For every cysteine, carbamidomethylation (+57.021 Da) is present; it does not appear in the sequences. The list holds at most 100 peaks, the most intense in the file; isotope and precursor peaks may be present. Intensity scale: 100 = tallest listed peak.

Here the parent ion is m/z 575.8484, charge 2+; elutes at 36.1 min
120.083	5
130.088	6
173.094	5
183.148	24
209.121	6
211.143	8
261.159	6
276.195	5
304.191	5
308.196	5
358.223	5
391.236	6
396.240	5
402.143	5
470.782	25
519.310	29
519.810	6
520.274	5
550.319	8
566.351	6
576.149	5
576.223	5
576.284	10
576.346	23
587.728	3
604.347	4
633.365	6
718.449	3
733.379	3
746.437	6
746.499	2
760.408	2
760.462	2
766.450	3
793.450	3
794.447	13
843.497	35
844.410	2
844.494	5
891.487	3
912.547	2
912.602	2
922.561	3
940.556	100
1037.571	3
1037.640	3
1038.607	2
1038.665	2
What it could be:
- LPPPLIELMK (prob. 99%)
Calculated monoisotopic mass: 1149.6832 Da; Mass error: -0.8 ppm; Matched intensity: 67%; Bond coverage: 7 of 9; Protein's organism: Cicer arietinum; Observed mass: 1149.682 Da
Identified fragments: y8 = 940.556 | y7 = 843.497 | y9++ = 519.310 | y8++ = 470.782 | a2 = 183.148 | int. PPLIE = 550.319 | b2 = 211.143 | y1-NH3 = 130.088 | y3 = 391.236 | y9++ iso1 = 519.810 | int. PLIEL = 566.351 | y5 = 633.365 | y6 = 746.437 | b3 = 308.196 | y4 = 520.274 | y7 iso1 = 844.494 | y8-H2O = 922.561 | b7 = 760.462

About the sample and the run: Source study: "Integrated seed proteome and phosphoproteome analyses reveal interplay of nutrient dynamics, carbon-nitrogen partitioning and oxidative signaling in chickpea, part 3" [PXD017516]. Sample: Cicer arietinum. Digestion was done with trypsin. Data acquired on TripleTOF 6600.